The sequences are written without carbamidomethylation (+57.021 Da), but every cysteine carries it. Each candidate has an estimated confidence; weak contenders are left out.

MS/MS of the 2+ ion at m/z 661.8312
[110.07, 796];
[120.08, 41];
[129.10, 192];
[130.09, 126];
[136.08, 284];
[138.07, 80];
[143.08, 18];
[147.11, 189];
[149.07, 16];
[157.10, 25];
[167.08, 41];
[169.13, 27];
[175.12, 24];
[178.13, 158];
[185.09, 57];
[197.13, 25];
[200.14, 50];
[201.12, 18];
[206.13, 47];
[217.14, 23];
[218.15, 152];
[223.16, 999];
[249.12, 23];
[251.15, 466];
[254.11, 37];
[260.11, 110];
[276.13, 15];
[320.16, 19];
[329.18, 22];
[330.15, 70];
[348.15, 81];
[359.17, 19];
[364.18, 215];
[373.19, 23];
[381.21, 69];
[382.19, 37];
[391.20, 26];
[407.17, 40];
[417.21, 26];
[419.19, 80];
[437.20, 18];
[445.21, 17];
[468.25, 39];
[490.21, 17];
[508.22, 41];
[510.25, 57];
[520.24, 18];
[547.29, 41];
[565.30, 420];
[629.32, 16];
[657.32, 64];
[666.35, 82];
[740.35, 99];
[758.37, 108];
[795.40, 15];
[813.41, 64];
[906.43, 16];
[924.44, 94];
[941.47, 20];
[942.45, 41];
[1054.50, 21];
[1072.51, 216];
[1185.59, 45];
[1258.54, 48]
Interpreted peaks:
223.16 a2
110.07 Imm-H
251.15 b2
565.30 y5
136.08 Imm-Y
1072.51 y9
364.18 b3-H2O
129.10 y1-H2O
147.11 y1
218.15 y2
130.09 y1-NH3
260.11 int(MQ)
758.37 b6
740.35 b6-H2O
924.44 b8-H2O
666.35 y6
348.15 int(PSY)
419.19 int(PSYA)
330.15 int(PSY-H2O)
381.21 y3
813.41 y7
657.32 b5
510.25 b4
185.09 int(PS)
200.14 y2-H2O
1185.59 y10
167.08 int(PS-H2O)
120.08 Imm-F
942.45 b8
508.22 int(MQFT)
547.29 y5-H2O
407.17 int(MQF)
468.25 y4
382.19 b3
157.10 int(PS-CO)
373.19 int(IMQ)
249.12 int(FT)
1054.50 y9-H2O
941.47 y8
320.16 b5-H2O²⁺
201.12 y2-NH3
629.32 a5
795.40 y7-H2O
276.13 int(QF)
Candidate peptides:
* HIMQFTPSYAK: firm
Theoretical neutral mass: 1321.6489 Da
Mass error: -0.8 ppm
Matched intensity: 89%
Bonds covered: 10 of 10
Precursor neutral mass: 1321.648 Da

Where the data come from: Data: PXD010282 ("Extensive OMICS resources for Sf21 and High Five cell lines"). Organisms in this study: Spodoptera frugiperda and Trichoplusia ni. Conditions of this sample: strain: Sf21; material: cells; extract: tryptic peptides, high pH reversed-phase prefractionated; method: MaxQuant Andromeda peak list, HCD FTMS. Digestion was done with trypsin. Fragments with a clear isotope pattern were recalculated as singly charged ions.